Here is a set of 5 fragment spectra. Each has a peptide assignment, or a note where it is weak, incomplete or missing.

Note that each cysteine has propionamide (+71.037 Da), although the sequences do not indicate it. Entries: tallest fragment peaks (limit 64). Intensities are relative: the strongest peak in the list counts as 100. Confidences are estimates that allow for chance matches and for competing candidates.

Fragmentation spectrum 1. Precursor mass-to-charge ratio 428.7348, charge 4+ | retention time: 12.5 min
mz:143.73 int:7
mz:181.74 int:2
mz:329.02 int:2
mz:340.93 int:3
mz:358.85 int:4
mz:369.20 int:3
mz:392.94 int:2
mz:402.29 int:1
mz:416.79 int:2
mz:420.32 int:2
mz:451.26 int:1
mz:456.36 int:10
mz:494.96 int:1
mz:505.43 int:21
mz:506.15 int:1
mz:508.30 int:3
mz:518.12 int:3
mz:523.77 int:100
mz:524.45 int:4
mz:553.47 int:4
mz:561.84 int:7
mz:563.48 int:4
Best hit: GLRHEVLEGNVGYLR
Posterior probability: 0.60
Could also be: none close
Fragment assignments:
mz,ion
508.30,y4
553.47,b10(2+)

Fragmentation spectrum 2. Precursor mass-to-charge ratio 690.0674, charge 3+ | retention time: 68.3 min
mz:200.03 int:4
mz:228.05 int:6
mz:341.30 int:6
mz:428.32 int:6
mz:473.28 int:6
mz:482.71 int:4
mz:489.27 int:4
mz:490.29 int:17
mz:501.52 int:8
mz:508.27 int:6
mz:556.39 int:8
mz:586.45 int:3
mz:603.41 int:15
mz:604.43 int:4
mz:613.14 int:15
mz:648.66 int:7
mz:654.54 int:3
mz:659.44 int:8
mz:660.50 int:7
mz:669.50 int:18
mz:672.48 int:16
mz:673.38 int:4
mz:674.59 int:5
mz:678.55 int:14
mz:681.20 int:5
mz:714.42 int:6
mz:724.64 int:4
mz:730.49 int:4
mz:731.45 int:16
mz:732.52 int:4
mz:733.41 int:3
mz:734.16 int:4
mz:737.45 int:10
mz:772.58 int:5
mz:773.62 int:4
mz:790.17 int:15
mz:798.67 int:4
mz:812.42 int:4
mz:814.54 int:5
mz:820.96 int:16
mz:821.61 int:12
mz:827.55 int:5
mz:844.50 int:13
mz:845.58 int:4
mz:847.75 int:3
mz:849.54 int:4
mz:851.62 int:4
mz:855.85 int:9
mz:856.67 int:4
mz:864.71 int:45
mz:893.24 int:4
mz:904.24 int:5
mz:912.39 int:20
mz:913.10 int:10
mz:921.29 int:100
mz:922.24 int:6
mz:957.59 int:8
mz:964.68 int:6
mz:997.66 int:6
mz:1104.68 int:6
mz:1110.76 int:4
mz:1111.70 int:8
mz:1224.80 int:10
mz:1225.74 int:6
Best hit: KCIMLASRHLFPIQVIK
Posterior probability: 0.90
Could also be: none close
Calculated monoisotopic mass: 2067.1849 Da; Bond coverage: 5 of 16; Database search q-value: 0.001; Source protein: WD repeat-containing protein 7 (WDR7, Q9Y4E6); Order not fixed by the main ion series: K1-A6, S7-H9, F11-P12, I13-Q14, V15-K17
Fragment assignments:
mz,ion
341.30,y3-H2O
490.29,b12(3+)
556.39,b9(2+)
613.14,b10(2+)
669.50,y11(2+)
714.42,b6-NH3
731.45,b6
732.52,b6 M+1
844.50,y7
845.58,y7 M+1
855.85,b14(2+)
1111.70,b9
1224.80,b10
1225.74,b10 M+1

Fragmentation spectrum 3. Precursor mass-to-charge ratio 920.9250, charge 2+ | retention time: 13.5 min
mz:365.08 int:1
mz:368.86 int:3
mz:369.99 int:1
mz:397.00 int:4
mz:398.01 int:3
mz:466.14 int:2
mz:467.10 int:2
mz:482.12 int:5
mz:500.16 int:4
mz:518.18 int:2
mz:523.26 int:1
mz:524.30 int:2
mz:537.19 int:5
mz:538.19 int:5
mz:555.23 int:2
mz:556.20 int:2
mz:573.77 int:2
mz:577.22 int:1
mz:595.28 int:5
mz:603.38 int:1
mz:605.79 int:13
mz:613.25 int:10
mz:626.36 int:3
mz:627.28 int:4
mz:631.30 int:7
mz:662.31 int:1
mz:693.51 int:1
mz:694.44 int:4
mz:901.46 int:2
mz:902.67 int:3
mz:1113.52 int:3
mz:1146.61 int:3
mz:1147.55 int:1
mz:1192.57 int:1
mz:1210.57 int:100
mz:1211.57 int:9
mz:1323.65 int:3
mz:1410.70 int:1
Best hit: ISETSLPPDM(ox)YECLR
Posterior probability: 0.90
Could also be: none close
Calculated monoisotopic mass: 1839.8383 Da; Bond coverage: 4 of 14; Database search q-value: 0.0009; Source protein: Lumican (LUM, P51884); Order not fixed by the main ion series: I1-S5, P8-D9, M10-R15
Fragment assignments:
mz,ion
518.18,b5
605.79,y9(2+)
613.25,b6-H2O
631.30,b6
901.46,y6
1113.52,y8
1192.57,y9-H2O
1210.57,y9
1211.57,y9 M+1
1323.65,y10

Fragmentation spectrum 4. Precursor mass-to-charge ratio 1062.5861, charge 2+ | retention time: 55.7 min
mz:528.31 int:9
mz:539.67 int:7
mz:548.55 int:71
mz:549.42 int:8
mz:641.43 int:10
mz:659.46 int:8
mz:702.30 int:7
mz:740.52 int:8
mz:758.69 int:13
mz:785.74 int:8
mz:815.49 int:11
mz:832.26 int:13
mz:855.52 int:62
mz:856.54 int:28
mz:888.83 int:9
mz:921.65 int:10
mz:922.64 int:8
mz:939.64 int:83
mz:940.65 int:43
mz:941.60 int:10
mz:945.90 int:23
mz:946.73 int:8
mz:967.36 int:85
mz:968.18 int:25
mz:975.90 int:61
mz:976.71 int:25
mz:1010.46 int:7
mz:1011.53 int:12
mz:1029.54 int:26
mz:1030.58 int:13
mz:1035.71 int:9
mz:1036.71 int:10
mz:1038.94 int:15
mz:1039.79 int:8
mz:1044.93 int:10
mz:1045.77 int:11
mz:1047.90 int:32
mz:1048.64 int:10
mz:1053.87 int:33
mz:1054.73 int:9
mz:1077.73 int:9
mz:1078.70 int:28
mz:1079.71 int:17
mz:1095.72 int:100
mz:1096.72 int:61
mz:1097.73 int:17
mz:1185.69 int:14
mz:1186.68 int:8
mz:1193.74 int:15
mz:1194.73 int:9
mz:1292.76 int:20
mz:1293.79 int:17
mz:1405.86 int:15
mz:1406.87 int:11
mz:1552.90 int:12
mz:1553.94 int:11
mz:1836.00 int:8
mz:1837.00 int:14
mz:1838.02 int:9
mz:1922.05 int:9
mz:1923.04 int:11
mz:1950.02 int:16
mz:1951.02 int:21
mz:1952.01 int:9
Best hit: SSPPWFIVDRPFLFFIR
Posterior probability: 0.90
Could also be: none close
Calculated monoisotopic mass: 2123.1357 Da; Bond coverage: 6 of 16; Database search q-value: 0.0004; Source protein: Glia-derived nexin (SERPINE2, P07093); Order not fixed by the main ion series: S1-W5, V8-D9, P11-F15, I16-R17
Fragment assignments:
mz,ion
548.55,y8(2+)
702.30,b6
785.74,y12(2+)
815.49,b7
921.65,y7-H2O
939.64,y7
940.65,y7 M+1
975.90,y15(2+) or b16(2+)
1011.53,b9-H2O
1029.54,b9
1030.58,b9 M+1
1053.87,prec-H2O(2+)
1078.70,y8-NH3
1079.71,y8-NH3 M+1
1095.72,y8
1096.72,y8 M+1
1185.69,b10
1186.68,b10 M+1
1193.74,y9-NH3
1194.73,y9-NH3 M+1
1292.76,y10-NH3
1293.79,y10-NH3 M+1
1405.86,y11-NH3
1406.87,y11-NH3 M+1
1552.90,y12-NH3
1553.94,y12-NH3 M+1
1836.00,y14-NH3
1837.00,b15
1838.02,b15 M+1
1922.05,a16
1950.02,b16 or y15

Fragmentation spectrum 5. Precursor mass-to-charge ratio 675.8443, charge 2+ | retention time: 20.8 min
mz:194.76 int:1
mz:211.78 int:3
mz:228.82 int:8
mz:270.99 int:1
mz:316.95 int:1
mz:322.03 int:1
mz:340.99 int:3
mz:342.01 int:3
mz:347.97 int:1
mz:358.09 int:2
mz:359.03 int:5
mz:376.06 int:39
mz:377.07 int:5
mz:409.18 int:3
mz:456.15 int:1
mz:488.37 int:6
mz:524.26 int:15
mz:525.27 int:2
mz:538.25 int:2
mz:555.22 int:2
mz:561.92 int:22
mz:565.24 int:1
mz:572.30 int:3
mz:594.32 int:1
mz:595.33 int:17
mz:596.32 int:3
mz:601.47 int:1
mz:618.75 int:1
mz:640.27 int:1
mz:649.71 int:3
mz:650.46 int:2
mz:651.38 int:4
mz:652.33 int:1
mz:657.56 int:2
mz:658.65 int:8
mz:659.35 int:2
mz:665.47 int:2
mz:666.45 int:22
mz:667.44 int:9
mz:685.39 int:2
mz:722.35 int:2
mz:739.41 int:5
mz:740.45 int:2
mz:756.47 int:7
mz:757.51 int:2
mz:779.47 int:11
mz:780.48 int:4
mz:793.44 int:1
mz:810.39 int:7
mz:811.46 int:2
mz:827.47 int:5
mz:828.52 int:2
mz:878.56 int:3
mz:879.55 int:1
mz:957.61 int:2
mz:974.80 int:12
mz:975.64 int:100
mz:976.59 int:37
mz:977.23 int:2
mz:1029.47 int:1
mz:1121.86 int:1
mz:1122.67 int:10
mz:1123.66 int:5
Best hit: unknown

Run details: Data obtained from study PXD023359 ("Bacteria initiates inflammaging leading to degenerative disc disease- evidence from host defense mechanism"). Organism: Homo sapiens. The digesting enzyme was trypsin. The spectra come from LTQ Orbitrap Velos, and fragmentation was by CID. MS2 resolution: low (0.5 m/z tolerance).